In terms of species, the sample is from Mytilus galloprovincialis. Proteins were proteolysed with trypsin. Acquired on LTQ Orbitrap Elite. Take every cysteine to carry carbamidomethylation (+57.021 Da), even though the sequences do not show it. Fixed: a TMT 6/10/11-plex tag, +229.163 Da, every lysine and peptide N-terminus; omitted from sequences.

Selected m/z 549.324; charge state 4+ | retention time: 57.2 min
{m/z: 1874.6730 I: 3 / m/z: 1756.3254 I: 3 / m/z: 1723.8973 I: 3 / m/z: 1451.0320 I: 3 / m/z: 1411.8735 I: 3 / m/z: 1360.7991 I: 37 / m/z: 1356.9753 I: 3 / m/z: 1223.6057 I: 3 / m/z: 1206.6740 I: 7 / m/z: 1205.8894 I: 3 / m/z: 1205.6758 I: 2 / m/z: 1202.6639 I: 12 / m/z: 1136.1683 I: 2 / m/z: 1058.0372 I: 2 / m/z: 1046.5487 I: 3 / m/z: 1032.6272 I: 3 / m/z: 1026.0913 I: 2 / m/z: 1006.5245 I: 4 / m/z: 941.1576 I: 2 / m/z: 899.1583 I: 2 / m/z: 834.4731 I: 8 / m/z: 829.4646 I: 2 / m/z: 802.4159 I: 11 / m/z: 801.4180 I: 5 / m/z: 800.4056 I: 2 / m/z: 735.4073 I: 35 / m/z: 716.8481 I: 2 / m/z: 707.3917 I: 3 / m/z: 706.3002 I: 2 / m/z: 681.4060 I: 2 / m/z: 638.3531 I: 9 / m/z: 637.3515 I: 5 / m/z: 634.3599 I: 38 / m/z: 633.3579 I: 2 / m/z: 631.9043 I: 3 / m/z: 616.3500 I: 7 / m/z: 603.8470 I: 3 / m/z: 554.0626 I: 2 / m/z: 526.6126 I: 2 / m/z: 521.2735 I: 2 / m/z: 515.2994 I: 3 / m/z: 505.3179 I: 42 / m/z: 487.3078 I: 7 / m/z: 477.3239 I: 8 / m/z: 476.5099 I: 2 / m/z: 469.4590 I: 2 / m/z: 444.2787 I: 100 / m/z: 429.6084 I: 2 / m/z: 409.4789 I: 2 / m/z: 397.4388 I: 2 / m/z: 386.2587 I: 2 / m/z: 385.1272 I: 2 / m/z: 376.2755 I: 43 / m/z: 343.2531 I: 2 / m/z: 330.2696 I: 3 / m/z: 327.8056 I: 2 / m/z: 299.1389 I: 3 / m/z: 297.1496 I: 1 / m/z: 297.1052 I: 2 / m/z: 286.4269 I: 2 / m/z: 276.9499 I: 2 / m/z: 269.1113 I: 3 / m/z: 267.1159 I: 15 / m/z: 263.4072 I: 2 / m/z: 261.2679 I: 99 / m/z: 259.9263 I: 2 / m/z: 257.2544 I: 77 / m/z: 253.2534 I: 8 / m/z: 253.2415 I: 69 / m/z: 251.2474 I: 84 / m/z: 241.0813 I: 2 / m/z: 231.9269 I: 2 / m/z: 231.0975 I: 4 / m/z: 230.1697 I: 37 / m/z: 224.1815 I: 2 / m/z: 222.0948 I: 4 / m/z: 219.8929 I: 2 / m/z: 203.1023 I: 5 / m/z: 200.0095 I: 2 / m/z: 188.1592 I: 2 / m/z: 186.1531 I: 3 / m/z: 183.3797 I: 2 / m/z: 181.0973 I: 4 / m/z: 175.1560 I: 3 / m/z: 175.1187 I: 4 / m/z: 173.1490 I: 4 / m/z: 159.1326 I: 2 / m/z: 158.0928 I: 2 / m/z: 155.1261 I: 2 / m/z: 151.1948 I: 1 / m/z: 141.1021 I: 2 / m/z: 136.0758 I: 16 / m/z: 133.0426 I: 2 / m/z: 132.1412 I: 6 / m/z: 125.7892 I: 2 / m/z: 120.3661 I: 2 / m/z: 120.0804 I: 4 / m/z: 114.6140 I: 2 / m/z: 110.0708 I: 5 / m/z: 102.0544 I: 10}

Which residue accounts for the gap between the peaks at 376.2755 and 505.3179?
The separation is 129.0424, consistent with glutamate (E) at residue mass 129.0426.

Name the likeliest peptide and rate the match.
KKEDGDVTEEK 99%

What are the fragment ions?
376.2755: y1+ | 505.3179: y2+ | 634.3599: y3+ | 735.4073: y4+ | 834.4731: y5+ | 1006.5245: y7+ | 1360.7991: b6+ | 487.3078: y2-H2O+ | 616.3500: y3-H2O+ | 102.0544: immonium E | 230.1697: whole tag

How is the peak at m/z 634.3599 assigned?
The peak at m/z 634.3599 comes from y3+, that is, the last 3 residues (EEK), charge 1+.

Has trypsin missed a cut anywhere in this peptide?
2, on the C-terminal side of K1 and K2.

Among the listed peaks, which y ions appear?
y1, y2, y3, y4, y5 and y7.